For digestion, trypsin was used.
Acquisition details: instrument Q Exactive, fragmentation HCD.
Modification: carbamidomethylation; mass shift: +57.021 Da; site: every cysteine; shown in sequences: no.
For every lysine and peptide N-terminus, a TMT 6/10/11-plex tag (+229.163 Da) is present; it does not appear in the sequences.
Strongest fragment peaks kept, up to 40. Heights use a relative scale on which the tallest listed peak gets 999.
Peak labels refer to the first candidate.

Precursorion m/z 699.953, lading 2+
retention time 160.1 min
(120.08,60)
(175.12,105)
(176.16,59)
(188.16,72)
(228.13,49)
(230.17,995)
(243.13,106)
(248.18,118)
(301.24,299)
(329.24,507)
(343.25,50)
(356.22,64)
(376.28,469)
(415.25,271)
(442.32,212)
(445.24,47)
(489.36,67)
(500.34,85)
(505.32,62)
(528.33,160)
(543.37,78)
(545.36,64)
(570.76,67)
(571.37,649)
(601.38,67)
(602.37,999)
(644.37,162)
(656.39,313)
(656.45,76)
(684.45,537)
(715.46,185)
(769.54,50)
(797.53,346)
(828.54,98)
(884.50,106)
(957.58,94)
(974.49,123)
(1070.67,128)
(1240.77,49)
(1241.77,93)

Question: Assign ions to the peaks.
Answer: 376.28 y1 +K, 505.32 y2 +E, 602.37 y3 +P, 715.46 y4 +L, 828.54 y5 +L, 957.58 y6 +E, 1070.67 y7 +I, 329.24 b1 +V, 442.32 b2 +I, 571.37 b3 +E, 684.45 b4 +L, 797.53 b5 +L, 301.24 a1, 543.37 a3, 656.45 a4, 769.54 a5, 243.13 int. IE, 356.22 int. IEL, 230.17 tag ion

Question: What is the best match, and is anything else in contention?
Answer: VIELLPEK
Confidence: 99%

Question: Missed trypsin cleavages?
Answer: It has none.

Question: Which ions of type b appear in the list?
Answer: b1, b2, b3, b4 and b5.

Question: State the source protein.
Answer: Rab3 GTPase-activating protein non-catalytic subunit (RAB3GAP2, Q9H2M9), residues 1364 to 1371.